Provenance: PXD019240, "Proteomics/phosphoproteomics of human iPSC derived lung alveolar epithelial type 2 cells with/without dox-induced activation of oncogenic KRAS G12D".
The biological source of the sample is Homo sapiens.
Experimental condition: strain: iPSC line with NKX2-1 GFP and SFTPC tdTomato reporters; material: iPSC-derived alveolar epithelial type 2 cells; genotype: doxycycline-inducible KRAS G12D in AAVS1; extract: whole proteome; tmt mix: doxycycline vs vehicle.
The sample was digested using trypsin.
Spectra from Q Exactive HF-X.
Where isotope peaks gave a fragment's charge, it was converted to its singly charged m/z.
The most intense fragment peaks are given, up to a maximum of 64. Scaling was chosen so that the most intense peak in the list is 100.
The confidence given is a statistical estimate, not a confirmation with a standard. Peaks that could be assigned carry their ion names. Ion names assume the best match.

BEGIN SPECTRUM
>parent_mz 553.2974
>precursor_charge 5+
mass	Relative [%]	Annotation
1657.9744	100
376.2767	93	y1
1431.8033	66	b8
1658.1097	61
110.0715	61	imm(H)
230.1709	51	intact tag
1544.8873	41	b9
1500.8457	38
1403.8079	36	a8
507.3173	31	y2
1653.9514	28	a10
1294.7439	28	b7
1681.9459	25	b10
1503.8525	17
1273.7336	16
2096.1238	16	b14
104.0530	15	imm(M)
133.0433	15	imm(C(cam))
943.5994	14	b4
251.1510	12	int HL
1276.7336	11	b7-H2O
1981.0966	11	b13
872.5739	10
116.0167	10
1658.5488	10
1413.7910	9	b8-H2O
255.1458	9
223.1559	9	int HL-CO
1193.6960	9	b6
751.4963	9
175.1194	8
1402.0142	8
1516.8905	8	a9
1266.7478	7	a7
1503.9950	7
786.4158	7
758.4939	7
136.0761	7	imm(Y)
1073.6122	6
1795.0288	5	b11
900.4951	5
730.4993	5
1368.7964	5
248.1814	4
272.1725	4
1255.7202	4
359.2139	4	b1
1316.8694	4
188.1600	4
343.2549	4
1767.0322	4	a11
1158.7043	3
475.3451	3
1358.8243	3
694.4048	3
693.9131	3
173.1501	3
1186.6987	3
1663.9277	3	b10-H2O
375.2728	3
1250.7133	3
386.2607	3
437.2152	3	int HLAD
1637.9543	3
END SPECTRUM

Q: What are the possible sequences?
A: (tmt)-ELNK(tmt)YSTHLHLADDC(cam)MK(tmt) - very high, 99%

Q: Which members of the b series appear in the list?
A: b1, b4, b6, b7, b8, b9, b10, b11, b13 and b14.